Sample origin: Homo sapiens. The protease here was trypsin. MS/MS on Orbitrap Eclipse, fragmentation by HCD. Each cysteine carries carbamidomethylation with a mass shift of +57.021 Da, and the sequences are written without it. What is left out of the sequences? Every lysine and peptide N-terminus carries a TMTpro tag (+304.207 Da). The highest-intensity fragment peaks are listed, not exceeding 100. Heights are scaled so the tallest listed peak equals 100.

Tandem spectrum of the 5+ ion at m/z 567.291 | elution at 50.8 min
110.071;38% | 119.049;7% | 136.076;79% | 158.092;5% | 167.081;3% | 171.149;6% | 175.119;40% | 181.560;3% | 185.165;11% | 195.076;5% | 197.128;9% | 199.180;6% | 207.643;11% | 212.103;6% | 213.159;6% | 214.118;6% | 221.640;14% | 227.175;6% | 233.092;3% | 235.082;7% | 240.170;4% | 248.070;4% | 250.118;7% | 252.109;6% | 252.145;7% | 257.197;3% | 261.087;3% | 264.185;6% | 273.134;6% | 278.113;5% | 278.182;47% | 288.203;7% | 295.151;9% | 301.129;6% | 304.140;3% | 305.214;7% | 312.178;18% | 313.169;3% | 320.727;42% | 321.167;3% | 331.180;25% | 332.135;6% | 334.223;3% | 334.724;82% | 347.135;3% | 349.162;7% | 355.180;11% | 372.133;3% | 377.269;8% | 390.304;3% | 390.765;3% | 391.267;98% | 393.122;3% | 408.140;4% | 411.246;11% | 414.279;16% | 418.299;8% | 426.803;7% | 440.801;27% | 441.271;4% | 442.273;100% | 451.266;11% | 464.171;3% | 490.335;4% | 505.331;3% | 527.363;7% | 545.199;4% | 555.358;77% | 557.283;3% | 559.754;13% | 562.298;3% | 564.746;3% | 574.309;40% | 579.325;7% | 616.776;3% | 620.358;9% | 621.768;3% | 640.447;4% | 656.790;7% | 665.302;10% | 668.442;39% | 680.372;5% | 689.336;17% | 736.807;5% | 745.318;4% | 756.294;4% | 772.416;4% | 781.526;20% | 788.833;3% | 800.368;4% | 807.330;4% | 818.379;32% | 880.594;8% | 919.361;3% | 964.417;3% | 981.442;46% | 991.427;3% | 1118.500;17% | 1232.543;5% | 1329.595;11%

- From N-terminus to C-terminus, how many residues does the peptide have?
  20 residues long.

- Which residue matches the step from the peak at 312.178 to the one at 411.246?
  A residue mass of 99.068, that of valine (V), matches the observed gap of 99.068.

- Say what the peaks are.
  * 175.12 = y1 +R
* 312.18 = y2 +H
* 411.25 = y3 +V
* 574.31 = y4 +Y
* 689.34 = y5 +D
* 818.38 = y6 +E
* 981.44 = y7 +Y
* 1118.50 = y8 +H
* 559.75 = y8^2
* 1232.54 = y9 +N
* 616.78 = y9^2
* 1329.60 = y10 +P
* 665.30 = y10^2
* 745.32 = y11^2 +C
* 788.83 = y12^2 +S
* 442.27 = b1 +H
* 221.64 = b1^2
* 555.36 = b2 +L
* 278.18 = b2^2
* 668.44 = b3 +I
* 334.72 = b3^2
* 781.53 = b4 +L
* 391.27 = b4^2
* 880.59 = b5 +V
* 440.80 = b5^2
* 490.34 = b6^2 +V
* 158.09 = y1-17
* 295.15 = y2-17
* 557.28 = y4-17
* 800.37 = y6-18
* 964.42 = y7-17
* 656.79 = y10-17^2
* 736.81 = y11-17^2
* 414.28 = a1
* 527.36 = a2
* 640.45 = a3
* 185.17 = LV-28 internal
* 199.18 = LI-28 internal
* 212.10 = PN internal
* 213.16 = LV internal
* 214.12 = VN internal
* 227.18 = LI internal
* 248.07 = SC internal
* 250.12 = NY-28 internal
* 252.11 = NH internal
* 273.13 = HY-28 internal
* 278.11 = NY internal
* 301.13 = HY internal
* 349.16 = PNH internal
* 372.13 = CPN internal
* 408.14 = YED internal
* 545.20 = HYED internal
* 756.29 = PNHYED internal
* 110.07 = H immonium
* 136.08 = Y immonium
* 305.21 = whole tag

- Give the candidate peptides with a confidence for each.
  HLILVVNYSCPNHYEDYVHR
Confidence: near certain

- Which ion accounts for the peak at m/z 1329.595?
  m/z 1329.595 is y10: the last 10 residues (PNHYEDYVHR), charge 1+.